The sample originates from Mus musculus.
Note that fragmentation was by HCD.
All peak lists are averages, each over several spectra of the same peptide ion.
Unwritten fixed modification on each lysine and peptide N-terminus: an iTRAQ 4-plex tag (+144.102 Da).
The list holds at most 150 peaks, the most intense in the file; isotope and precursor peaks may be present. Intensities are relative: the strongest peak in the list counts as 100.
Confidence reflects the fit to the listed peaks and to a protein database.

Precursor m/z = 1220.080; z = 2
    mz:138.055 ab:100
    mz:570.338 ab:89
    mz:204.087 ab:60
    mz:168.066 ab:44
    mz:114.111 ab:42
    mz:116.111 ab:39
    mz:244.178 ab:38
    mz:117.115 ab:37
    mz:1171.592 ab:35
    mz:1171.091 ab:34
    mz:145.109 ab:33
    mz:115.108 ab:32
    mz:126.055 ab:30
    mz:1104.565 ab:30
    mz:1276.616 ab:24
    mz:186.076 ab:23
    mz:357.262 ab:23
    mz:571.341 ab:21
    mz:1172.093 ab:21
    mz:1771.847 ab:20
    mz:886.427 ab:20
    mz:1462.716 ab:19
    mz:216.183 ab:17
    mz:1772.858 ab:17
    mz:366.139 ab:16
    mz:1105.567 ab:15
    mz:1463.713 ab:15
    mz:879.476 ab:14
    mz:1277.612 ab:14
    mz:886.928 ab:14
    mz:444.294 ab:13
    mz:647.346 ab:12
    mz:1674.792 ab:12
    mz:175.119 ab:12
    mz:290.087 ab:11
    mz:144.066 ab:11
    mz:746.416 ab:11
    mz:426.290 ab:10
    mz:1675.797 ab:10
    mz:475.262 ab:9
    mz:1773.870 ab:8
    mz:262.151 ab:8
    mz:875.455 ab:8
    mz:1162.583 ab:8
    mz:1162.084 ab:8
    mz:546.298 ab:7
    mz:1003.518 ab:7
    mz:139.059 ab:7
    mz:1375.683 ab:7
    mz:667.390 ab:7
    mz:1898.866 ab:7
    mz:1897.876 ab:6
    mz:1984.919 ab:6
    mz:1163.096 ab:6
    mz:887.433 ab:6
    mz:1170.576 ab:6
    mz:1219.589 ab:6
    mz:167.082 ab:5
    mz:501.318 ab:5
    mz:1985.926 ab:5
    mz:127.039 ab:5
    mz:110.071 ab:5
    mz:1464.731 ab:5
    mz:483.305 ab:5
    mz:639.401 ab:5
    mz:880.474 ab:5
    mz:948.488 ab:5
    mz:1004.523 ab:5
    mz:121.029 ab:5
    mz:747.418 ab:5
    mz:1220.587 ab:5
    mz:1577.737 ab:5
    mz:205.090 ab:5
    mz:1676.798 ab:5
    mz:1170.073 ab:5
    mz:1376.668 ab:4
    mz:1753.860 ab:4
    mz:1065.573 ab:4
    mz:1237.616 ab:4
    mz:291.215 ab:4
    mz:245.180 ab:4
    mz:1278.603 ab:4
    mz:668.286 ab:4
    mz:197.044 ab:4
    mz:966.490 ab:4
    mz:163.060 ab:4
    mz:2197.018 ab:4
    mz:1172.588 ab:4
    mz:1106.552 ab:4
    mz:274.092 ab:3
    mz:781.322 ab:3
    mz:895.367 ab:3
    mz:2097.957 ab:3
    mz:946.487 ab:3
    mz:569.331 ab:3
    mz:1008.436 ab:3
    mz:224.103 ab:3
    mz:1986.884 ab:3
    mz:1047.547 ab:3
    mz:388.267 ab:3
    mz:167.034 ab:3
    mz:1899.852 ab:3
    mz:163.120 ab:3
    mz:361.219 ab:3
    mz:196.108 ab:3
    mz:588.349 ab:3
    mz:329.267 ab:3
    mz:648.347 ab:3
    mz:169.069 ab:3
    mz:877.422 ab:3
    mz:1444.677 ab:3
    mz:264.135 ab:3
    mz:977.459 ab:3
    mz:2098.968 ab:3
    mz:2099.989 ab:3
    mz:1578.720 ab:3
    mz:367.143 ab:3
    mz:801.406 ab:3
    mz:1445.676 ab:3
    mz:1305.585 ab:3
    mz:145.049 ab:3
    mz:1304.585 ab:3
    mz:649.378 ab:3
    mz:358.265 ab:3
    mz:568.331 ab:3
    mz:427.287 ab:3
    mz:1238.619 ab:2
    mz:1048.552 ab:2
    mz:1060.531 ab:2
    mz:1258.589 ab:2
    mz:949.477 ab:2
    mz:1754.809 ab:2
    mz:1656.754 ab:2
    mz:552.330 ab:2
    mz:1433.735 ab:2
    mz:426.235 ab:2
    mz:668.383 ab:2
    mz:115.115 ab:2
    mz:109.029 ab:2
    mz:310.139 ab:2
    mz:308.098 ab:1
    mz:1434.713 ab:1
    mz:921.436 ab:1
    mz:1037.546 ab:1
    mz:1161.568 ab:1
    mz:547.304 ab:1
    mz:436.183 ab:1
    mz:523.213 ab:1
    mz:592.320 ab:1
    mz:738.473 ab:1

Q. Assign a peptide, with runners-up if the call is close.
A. VISGS[Phospho]PPDSVGDTGAEVTANVSR, 99%

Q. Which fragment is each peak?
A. reporter at 114.111; reporter at 115.108; reporter at 115.115; reporter at 116.111; reporter at 117.115; cleaved tag at 145.109; y1 at 175.119; a1 at 216.183; b1 at 244.178; b1 iso1 at 245.180; y2 at 262.151; internal PPD at 310.139; a2 at 329.267; b2 at 357.262; b2 iso1 at 358.265; y3 at 361.219; b3 at 444.294; y4 at 475.262; b4-H2O at 483.305; b4 at 501.318; y5 at 546.298; y5 iso1 at 547.304; b5-H3PO4 at 570.338; b5-H3PO4 iso1 at 571.341; y6 at 647.346; y6 iso1 at 648.347; b6-H3PO4 at 667.390; b6-H3PO4 iso1 at 668.383; y7 at 746.416; y7 iso1 at 747.418; y8 at 875.455; y18-H2O++ at 877.422; b8-H3PO4 at 879.476; b8-H3PO4 iso1 at 880.474; y18++ at 886.427; y18++ iso1 at 886.928; y18++ iso2 at 887.433; y9 at 946.487; y10 at 1003.518; y10 iso1 at 1004.523; b10-H3PO4 at 1065.573; y11 at 1104.565; y11 iso1 at 1105.567; y11 iso2 at 1106.552; parent-H3PO4++ at 1171.091; parent-H3PO4++ iso1 at 1171.592; parent-H3PO4++ iso2 at 1172.093; parent-H3PO4++ iso3 at 1172.588; b12-H3PO4 at 1237.616; b12-H3PO4 iso1 at 1238.619; y13 at 1276.616; y13 iso1 at 1277.612; y13 iso2 at 1278.603; y14 at 1375.683; y14 iso1 at 1376.668; y15 at 1462.716; y15 iso1 at 1463.713; y15 iso2 at 1464.731; y16 at 1577.737; y16 iso1 at 1578.720; y17 at 1674.792; y17 iso1 at 1675.797; y17 iso2 at 1676.798; y18-NH3 at 1754.809; y18 at 1771.847; y18 iso1 at 1772.858; y18 iso2 at 1773.870; y20-H3PO4 at 1897.876; y20-H3PO4 iso1 at 1898.866; y20-H3PO4 iso2 at 1899.852; y21-H3PO4 at 1984.919; y21-H3PO4 iso1 at 1985.926

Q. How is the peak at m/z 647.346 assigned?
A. m/z 647.346 is identified as y6, representing the last 6 residues (TANVSR), charge 1+.

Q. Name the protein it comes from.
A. Synemin (Synm, Q70IV5), residues 1367 to 1389.